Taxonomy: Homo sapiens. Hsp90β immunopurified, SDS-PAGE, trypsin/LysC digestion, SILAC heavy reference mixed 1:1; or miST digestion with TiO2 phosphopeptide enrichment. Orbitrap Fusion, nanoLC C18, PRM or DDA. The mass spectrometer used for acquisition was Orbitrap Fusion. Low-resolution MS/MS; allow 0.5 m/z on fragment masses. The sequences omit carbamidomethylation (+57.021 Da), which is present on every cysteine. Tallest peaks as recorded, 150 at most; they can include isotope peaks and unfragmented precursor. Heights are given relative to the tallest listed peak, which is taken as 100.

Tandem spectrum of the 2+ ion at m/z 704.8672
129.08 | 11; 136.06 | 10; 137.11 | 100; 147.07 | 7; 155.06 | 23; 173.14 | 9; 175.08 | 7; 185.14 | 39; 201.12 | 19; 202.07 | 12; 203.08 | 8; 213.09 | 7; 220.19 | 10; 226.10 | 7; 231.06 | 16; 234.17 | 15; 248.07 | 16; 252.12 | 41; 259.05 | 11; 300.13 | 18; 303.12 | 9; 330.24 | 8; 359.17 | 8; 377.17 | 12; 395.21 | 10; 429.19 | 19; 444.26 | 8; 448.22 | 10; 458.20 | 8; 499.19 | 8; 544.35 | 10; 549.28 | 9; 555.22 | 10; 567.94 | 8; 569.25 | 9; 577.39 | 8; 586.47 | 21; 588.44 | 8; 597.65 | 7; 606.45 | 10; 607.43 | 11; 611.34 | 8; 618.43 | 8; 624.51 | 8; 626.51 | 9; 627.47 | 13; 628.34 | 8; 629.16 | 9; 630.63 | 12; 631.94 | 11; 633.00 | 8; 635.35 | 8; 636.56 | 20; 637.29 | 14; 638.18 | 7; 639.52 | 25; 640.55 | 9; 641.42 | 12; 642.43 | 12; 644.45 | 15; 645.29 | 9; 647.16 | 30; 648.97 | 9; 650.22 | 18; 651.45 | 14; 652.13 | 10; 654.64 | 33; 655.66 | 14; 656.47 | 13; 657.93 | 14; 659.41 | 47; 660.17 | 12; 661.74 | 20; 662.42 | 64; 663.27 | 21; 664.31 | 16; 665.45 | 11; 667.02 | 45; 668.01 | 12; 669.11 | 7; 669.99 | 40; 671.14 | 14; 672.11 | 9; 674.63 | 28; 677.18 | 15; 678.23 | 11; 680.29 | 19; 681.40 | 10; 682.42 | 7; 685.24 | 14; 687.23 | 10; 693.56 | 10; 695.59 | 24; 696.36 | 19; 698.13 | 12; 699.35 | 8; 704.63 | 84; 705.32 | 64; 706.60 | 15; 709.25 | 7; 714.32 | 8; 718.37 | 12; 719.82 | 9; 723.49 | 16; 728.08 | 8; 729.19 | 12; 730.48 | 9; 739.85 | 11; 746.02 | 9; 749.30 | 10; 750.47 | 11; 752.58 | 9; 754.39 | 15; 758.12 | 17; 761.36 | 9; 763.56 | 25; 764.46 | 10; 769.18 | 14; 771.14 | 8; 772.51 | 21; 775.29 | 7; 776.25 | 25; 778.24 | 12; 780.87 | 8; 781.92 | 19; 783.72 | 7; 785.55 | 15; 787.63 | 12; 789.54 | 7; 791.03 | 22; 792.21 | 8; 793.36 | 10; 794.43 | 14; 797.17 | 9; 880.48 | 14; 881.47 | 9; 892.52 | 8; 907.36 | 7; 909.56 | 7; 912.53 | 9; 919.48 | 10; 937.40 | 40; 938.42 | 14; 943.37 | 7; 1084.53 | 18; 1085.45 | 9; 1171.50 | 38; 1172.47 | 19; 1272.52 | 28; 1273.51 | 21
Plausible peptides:
1. K(+8)TSFGSLK(+8)DEDR(+10) [secure, 99%]
Modified residues: a heavy SILAC label on K1, a heavy SILAC label on K8 and a heavy SILAC label on R12 | Chemical formula: C40[13C]18H95N9[15N]8O22 | Calculated monoisotopic mass: 1407.7204 Da | Error: -0.4 ppm | Intensity explained: 16% | Bond coverage: 11 of 11 | Protein: NADH dehydrogenase [ubiquinone] flavoprotein 1, mitochondrial (NDUFV1, P49821) | Residues: 29-40 | Taxon: Homo sapiens | Order not fixed by the main ion series: none
Fragment annotation: y1 = 185.14 | b2-H2O = 220.19 | y2 = 300.13 | y3 = 429.19 | a4 = 444.26 | y4 = 544.35 | y5 = 680.29 | y5 isotope = 681.40 | y6-H2O = 775.29 | y6 = 793.36 | y7 = 880.48 | y7 isotope = 881.47 | y8 = 937.40 | y8 isotope = 938.42 | y9 = 1084.53 | y9 isotope = 1085.45 | y10 = 1171.50 | y10 isotope = 1172.47 | y11 = 1272.52 | y11 isotope = 1273.51